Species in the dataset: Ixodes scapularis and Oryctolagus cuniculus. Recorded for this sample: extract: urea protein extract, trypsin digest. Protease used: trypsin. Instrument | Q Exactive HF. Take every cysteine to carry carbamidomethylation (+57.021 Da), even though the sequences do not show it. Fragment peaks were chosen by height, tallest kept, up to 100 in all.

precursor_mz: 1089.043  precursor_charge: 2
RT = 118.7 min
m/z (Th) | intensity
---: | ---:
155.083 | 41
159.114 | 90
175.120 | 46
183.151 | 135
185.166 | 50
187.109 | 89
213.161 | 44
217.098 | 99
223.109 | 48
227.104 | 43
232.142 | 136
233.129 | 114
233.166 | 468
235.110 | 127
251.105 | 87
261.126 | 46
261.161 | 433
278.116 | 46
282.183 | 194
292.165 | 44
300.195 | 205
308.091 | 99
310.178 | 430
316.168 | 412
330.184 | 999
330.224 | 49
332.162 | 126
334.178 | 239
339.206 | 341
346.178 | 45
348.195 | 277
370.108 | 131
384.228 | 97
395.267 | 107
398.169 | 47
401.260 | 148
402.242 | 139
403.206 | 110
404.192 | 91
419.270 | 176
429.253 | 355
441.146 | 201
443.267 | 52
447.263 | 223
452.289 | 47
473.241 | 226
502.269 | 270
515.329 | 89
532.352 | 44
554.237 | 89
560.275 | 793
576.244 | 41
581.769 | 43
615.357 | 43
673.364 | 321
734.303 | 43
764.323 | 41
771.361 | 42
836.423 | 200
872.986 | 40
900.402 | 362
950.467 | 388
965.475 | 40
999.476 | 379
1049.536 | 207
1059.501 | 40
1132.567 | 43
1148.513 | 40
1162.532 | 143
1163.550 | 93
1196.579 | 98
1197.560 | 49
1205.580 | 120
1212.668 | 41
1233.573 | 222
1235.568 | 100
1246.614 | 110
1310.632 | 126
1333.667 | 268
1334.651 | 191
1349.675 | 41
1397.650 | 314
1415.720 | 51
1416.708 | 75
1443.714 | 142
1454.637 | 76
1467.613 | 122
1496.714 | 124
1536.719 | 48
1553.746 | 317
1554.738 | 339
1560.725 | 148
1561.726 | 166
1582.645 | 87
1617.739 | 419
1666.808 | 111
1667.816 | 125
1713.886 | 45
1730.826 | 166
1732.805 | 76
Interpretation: IFSVLGYSNM[Oxidation]VNYISYYK [very strong, 99%]
Modified residues: oxidation on M10
Monoisotopic mass: 2176.0551 Da
Explained intensity: 60%
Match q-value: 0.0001
Neutral mass: 2176.071 Da
Order taken from the database: I1-F2, Y17-K18
Marked peaks: 159.114 (internal SV-CO) | 185.166 (internal VL-CO) | 187.109 (internal SV) | 213.161 (internal VL) | 217.098 (internal FS-H2O) | 223.109 (internal YS-CO) | 233.166 (a2) | 235.110 (internal FS) | 251.105 (internal YS) | 261.161 (b2) | 278.116 (internal NY) | 282.183 (internal SVL-H2O) | 292.165 (y2-H2O) | 300.195 (internal SVL) | 310.178 (y2) | 316.168 (internal FSV-H2O) | 330.184 (b3-H2O) | 334.178 (internal FSV) | 348.195 (b3) | 419.270 (a4) | 429.253 (b4-H2O) | 447.263 (b4) | 473.241 (y3) | 560.275 (y4) | 673.364 (y5) | 836.423 (y6) | 950.467 (y7) | 1049.536 (y8) | 1196.579 (y9) | 1246.614 (y10-CH4SO) | 1310.632 (y10) | 1397.650 (y11) | 1496.714 (y12-CH4SO) | 1553.746 (y13-CH4SO) | 1554.738 (y13-CH4SO 13C) | 1560.725 (y12) | 1561.726 (y12 13C) | 1617.739 (y13) | 1730.826 (y14)